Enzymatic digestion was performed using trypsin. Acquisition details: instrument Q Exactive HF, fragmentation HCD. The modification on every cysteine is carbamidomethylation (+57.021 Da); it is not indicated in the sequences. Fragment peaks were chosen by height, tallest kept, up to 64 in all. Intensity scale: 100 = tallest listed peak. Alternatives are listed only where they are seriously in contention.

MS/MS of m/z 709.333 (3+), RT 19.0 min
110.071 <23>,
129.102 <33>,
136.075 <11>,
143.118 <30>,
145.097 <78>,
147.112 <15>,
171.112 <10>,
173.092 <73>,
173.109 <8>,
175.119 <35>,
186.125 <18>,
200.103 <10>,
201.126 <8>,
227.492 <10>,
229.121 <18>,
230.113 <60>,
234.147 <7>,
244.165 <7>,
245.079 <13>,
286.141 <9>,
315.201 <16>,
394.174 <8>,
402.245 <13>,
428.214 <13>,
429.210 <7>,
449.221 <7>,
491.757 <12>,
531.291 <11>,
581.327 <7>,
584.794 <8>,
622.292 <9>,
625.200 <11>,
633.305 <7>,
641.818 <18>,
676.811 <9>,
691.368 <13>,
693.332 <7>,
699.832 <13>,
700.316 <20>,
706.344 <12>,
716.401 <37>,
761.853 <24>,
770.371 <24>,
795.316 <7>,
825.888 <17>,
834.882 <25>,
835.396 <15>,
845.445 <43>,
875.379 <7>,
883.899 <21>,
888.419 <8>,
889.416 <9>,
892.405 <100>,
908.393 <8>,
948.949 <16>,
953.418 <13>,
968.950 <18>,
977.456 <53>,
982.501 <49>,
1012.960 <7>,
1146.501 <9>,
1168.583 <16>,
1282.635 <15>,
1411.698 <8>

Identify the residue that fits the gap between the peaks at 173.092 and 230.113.
For a gap of 57.021, the match is glycine (G), with residue mass 57.021.

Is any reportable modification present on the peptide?
No, none.

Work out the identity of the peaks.
- 175.119: y1
- 402.245: y3
- 531.291: y4
- 716.401: y6
- 845.445: y7
- 982.501: y8
- 491.757: y8(2+)
- 1168.583: y9
- 584.794: y9(2+)
- 1282.635: y10
- 641.818: y10(2+)
- 1411.698: y11
- 706.344: y11(2+)
- 770.371: y12(2+)
- 834.882: y13(2+)
- 892.405: y14(2+)
- 948.949: y15(2+)
- 977.456: y16(2+)
- 1012.960: y17(2+)
- 173.092: b2
- 230.113: b3
- 633.305: y10-17(2+)
- 761.853: y12-17(2+)
- 825.888: y13-18(2+)
- 883.899: y14-17(2+)
- 968.950: y16-17(2+)
- 145.097: a2
- 143.118: int. GI-28
- 171.112: int. GI
- 186.125: int. GK
- 245.079: int. DE
- 286.141: int. GID
- 429.210: int. GKEN
- 110.071: immonium H

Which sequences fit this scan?
TAGIDEQENWHEGKENIR 99%

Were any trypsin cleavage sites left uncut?
Number missed: 1, directly after K14.

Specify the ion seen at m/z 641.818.
The annotation at m/z 641.818 is y10(2+), which stands for the last 10 residues (NWHEGKENIR), charge 2+.